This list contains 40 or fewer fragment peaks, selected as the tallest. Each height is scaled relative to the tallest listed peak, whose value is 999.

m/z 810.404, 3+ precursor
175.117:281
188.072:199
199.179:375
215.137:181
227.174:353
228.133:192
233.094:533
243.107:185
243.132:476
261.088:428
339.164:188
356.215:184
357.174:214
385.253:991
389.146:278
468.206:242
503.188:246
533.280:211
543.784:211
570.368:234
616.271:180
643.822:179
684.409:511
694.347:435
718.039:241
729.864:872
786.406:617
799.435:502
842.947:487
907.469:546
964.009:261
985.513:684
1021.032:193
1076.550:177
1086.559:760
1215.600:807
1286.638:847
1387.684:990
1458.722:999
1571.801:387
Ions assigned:
175.117	y1
385.253	y3
570.368	y5
684.409	y6
799.435	y7
985.513	y8
1086.559	y9
543.784	y9(2+)
1215.600	y10
1286.638	y11
643.822	y11(2+)
1387.684	y12
694.347	y12(2+)
1458.722	y13
729.864	y13(2+)
1571.801	y14
786.406	y14(2+)
842.947	y15(2+)
907.469	y16(2+)
964.009	y17(2+)
1021.032	y18(2+)
261.088	b2
389.146	b3
503.188	b4
616.271	b5
1076.550	y19-NH3(2+)
233.094	a2
199.179	LL-CO internal
215.137	LE-CO internal
227.174	LL internal
228.133	NL internal
243.107	QN internal
243.132	LE internal
339.164	NLE-H2O internal
356.215	LEL internal
357.174	NLE internal
Interpretation: MEQNLELLATAETWDNGKPIR, 99%
Modifications: none
Elemental formula: C105H169N29O35S
Theoretical neutral mass: 2428.2057 Da
Share of listed intensity explained: 95%
Observed mass: 2428.190 Da
Residues the ladder does not order: M1-E2, G17-K18, P19-I20

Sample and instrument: The digestion used trypsin. MS instrument: Orbitrap Fusion Lumos | fragmentation: HCD.